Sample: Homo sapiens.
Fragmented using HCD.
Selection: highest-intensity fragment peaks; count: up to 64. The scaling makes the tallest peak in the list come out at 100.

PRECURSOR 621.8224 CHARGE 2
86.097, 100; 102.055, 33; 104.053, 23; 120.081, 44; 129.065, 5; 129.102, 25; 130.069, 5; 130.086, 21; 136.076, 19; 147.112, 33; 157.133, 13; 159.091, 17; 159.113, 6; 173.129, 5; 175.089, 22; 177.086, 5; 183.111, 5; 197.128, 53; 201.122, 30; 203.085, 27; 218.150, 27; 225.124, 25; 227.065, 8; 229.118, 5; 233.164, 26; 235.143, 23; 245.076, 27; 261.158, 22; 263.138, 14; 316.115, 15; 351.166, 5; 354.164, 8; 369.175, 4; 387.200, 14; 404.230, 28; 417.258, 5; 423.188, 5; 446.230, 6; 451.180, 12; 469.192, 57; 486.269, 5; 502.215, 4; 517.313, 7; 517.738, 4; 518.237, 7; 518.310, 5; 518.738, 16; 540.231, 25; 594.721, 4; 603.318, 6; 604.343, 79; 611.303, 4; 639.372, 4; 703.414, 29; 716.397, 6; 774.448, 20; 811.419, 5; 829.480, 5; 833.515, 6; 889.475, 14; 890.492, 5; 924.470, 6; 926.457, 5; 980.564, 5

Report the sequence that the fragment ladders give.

At charge 2+, a precursor m/z of 621.8224 gives a neutral mass of 1241.630 Da.

The y ions, taken from the C-terminus, build up from water plus a proton (19.018):
y1 147.112: +128.094 = K
y2 218.150: +71.038 = A
y3 404.230: +186.080 = W
y4 517.313: +113.083 = L/I
y5 604.343: +87.030 = S
y6 703.414: +99.071 = V
y7 774.448: +71.034 = A
y8 889.475: +115.027 = D
The whole peptide (MH+) lies 353.16 above the last y ion, matching an unassigned stretch

b-ion series, N-terminus onward, starting at 1.007 (a proton):
b(n) 225.124: +224.117 = an unassigned stretch
b(n) 354.164: +129.040 = E
b(n) 469.192: +115.028 = D
b(n) 540.231: +71.039 = A

So far the sequence reads <gap 224.117>EDAVSLWAK, with masses in place of the unread parts. L stands for leucine or isoleucine, which have the same mass.

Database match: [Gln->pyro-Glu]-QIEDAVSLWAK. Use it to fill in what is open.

[Gln->pyro-Glu]-QI weighs 224.116, for the gap of 224.117.
Its calculated mass is 1241.629 Da, and the precursor gives 1241.630.

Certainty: 0.99
Explained peaks: y1 at 147.112, y2 at 218.150, y3 at 404.230, y4 at 517.313, y5 at 604.343, y6 at 703.414, y7 at 774.448, y8 at 889.475, b2 at 225.124, b3 at 354.164, b4 at 469.192, b5 at 540.231, y1-H2O at 129.102, y1-NH3 at 130.086, y2-NH3 at 201.122, y3-NH3 at 387.200, b4-H2O at 451.180, a2 at 197.128, internal ED-H2O at 227.065, internal ED at 245.076, internal EDA at 316.115, internal VSLW at 486.269, immonium L/I at 86.097, immonium E at 102.055, immonium W at 159.091